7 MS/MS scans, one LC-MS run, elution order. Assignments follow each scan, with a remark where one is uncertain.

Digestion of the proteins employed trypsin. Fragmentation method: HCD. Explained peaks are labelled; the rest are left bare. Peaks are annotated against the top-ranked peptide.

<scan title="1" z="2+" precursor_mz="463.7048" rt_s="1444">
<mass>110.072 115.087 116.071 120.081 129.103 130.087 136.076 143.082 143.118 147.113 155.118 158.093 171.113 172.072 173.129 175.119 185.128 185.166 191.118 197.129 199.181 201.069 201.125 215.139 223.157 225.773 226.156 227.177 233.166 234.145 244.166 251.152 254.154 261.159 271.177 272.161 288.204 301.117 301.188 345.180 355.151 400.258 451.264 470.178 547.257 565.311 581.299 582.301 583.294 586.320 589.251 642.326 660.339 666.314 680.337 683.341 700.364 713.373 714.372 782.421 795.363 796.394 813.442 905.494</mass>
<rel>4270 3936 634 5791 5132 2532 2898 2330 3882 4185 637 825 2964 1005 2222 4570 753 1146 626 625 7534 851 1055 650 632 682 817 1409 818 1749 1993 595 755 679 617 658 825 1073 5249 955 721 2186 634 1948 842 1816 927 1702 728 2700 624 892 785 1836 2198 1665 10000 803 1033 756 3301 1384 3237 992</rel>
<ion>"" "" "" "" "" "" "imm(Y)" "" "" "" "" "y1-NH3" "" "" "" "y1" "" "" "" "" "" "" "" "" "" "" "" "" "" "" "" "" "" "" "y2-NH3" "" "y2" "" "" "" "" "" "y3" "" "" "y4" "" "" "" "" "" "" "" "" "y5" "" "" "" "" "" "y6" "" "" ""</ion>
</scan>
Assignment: MDDNYLR (leaning); MDNDYLR (doubtful)
Another sequence also explains some of the peaks.

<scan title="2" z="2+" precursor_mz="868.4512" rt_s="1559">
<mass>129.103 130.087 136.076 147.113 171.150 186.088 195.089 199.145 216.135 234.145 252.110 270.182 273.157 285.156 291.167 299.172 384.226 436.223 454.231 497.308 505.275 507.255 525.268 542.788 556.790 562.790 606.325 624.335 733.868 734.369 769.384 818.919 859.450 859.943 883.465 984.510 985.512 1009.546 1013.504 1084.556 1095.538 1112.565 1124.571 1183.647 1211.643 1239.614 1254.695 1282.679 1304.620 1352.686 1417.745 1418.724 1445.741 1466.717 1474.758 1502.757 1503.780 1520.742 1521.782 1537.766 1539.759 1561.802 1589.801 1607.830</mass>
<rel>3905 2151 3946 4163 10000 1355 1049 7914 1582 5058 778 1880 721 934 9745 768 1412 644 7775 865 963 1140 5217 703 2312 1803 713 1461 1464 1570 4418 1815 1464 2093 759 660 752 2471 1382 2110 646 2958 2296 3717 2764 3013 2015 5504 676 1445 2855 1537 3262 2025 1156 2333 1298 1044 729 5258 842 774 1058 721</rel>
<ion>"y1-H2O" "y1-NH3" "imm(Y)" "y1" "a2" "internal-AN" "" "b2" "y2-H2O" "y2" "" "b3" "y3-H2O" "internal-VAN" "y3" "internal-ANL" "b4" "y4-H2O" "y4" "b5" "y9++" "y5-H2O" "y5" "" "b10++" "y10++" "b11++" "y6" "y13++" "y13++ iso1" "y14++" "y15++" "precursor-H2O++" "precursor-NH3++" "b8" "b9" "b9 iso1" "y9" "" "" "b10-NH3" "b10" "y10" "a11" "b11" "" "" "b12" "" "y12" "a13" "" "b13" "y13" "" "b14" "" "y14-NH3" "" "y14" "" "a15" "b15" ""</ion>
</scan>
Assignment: VVANLDDRTQVAYGSK (leaning)

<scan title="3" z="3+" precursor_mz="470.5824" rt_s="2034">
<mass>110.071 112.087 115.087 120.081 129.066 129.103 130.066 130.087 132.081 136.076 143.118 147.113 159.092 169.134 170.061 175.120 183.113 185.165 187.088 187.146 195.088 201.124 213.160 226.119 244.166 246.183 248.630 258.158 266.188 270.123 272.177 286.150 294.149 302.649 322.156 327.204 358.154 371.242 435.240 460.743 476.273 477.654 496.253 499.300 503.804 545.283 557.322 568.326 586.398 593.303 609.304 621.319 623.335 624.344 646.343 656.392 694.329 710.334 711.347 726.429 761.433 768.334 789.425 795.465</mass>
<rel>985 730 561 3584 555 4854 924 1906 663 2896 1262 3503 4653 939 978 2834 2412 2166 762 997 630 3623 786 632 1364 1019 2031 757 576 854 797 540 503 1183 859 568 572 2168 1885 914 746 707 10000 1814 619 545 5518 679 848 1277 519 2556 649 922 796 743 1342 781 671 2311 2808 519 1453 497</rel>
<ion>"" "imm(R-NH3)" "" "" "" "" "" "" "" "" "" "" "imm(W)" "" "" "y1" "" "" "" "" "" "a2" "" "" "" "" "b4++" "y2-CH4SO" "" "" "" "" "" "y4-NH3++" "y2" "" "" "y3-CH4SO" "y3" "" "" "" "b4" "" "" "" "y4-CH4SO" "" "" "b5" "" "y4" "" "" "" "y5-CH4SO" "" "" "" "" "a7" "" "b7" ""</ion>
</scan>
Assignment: EVE[-18.0106]RPPVWLM[+15.9949]R (tentative); E[-18.0106]VERPPVWLM[+15.9949]R (tentative)
The doubt is over which residue is modified.

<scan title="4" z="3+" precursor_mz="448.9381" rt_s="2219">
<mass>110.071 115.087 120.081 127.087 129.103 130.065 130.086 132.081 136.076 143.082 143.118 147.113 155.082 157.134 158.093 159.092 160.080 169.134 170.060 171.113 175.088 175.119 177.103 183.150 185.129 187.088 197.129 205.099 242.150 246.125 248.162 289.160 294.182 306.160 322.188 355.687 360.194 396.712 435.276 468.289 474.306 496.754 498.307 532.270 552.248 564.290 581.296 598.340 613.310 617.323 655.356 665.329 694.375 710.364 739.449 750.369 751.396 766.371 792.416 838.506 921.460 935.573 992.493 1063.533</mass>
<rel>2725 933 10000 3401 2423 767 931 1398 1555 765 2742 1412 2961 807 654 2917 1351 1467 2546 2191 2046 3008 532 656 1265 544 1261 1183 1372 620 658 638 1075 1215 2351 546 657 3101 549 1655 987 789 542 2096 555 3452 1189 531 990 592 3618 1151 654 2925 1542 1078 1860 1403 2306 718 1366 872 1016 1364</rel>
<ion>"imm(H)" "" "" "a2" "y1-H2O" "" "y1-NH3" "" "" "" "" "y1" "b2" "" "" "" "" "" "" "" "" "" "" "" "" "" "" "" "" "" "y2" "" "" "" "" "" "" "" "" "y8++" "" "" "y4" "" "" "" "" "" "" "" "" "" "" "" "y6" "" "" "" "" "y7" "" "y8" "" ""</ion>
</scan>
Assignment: GPLAAPVLQHLTK (fairly confident)
Chemical formula: C62H105N17O16
Theoretical neutral mass: 1343.7925 Da
Backbone bonds with an ion: 7 of 12
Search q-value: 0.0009

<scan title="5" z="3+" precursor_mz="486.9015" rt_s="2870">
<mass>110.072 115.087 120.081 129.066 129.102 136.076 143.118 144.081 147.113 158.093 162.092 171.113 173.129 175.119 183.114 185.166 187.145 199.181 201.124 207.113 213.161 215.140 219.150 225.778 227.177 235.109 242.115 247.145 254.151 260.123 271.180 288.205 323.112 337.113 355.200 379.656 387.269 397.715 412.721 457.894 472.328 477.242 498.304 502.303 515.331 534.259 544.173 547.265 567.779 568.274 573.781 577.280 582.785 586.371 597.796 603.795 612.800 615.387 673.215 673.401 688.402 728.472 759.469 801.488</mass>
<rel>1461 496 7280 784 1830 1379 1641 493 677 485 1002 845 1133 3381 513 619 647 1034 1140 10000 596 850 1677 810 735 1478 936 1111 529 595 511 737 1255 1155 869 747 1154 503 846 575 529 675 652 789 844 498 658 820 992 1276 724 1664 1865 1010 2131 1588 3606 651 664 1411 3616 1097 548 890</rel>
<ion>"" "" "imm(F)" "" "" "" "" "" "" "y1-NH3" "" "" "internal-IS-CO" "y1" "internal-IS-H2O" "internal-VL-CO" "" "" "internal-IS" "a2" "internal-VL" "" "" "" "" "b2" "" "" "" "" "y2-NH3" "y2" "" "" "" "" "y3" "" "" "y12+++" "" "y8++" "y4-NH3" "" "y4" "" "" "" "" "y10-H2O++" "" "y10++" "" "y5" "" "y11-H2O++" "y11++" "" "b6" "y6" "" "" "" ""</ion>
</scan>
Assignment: SFAAEEISAQVLR + a calcium ion in place of two protons (+37.947 Da) (site open) (fairly confident)

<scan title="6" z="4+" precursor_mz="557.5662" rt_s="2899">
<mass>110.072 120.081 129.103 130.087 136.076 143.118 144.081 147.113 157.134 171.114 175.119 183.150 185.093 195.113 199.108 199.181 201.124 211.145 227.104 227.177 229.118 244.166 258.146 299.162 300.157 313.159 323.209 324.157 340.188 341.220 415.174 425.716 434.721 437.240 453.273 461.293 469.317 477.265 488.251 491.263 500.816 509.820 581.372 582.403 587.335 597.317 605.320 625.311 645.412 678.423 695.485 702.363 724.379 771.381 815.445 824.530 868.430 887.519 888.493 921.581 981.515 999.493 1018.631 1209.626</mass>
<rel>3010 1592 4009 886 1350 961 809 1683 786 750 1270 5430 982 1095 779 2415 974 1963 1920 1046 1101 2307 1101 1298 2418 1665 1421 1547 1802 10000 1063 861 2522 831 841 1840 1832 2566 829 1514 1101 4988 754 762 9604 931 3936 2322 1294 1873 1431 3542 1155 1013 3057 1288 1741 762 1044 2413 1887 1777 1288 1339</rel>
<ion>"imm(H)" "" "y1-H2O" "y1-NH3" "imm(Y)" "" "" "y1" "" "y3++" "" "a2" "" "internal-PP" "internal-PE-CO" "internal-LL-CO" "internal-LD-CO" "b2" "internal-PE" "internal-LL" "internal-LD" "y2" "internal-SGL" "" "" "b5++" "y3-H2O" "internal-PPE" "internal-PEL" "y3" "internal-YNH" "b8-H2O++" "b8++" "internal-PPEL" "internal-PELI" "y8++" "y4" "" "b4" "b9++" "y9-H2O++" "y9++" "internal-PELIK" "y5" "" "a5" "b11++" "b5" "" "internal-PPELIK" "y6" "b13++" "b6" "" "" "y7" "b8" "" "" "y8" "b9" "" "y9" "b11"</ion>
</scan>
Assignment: PIYNHVSGLLDPPELIKPPK (confident)
Chemical formula: C105H167N25O28
Theoretical neutral mass: 2226.2412 Da
Backbone bonds with an ion: 15 of 19
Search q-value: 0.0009

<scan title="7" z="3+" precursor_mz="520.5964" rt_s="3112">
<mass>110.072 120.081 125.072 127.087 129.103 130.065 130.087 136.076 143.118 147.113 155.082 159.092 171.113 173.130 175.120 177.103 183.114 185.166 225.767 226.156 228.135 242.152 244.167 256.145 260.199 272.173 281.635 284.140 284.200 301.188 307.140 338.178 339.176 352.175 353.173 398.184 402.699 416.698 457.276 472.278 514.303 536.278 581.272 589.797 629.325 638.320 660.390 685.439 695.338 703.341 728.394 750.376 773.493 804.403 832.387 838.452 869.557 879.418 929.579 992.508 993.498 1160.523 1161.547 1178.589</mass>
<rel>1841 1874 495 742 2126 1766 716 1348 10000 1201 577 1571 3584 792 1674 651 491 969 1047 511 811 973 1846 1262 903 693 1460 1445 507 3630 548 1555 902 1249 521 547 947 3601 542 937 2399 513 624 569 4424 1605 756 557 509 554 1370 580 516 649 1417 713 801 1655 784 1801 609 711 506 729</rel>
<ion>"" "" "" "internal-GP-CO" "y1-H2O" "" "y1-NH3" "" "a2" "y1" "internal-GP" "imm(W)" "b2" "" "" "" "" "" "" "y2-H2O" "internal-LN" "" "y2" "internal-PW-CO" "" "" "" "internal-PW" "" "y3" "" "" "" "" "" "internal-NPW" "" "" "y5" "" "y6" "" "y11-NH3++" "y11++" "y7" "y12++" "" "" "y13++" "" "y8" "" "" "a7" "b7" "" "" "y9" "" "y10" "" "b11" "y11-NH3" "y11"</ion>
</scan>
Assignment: GLNPWIEVDGGVGPK + a sodium ion in place of a proton (+21.982 Da) (site open) (fairly confident)